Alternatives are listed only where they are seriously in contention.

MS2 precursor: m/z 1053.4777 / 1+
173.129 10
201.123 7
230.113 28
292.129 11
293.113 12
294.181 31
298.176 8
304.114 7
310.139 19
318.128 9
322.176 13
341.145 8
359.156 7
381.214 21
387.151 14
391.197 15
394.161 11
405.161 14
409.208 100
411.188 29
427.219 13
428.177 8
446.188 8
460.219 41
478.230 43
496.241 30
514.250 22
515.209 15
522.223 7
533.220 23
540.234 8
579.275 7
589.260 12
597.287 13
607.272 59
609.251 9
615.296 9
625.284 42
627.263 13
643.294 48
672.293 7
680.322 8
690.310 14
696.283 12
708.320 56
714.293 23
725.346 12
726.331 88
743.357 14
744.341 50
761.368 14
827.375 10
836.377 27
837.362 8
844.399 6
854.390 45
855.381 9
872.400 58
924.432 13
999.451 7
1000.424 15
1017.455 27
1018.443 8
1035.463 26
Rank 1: EPLSSETQY (99%)
PTMs: none; Elemental formula: C45H68N10O19; Calculated monoisotopic mass: 1052.4662 Da; Matched intensity: 59%; Cleavages seen: 8 of 8; Residues whose order the peaks leave open: none
Annotated peaks:
ion	m/z
int LS-CO	173.129
int LS	201.123
int TQ	230.113
y2-H2O+	292.129
int PLS	298.176
int SSE	304.114
y2+	310.139
int SET	318.128
int ETQ-H2O	341.145
int ETQ	359.156
int SSET	405.161
b4-H2O+	409.208
y3+	411.188
b4+	427.219
int SETQ	446.188
b5-H2O+	496.241
b5+	514.250
y4-H2O+	522.223
y4+	540.234
y5-H2O+	609.251
a6+	615.296
b6-H2O+	625.284
y5+	627.263
b6+	643.294
y6-H2O+	696.283
y6+	714.293
b7-H2O+	726.331
b7+	744.341
y7+	827.375
a8+	844.399
b8-H2O+	854.390
b8-NH3+	855.381
b8+	872.400
y8+	924.432
precursor-H2O+	1035.463

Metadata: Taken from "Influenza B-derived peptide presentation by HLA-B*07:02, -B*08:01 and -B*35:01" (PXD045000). This one is from Homo sapiens. Recorded for this sample: strain: C1R.B*35:01; material: B-lymphoblastoid cells; genotype: transfected with HLA-B*35:01; treatment: uninfected; extract: HLA class I peptides immunopurified with W6/32 antibody; fraction: pool 9. No enzymatic digestion preceded the measurement of these peptides. Source instrument: Q Exactive.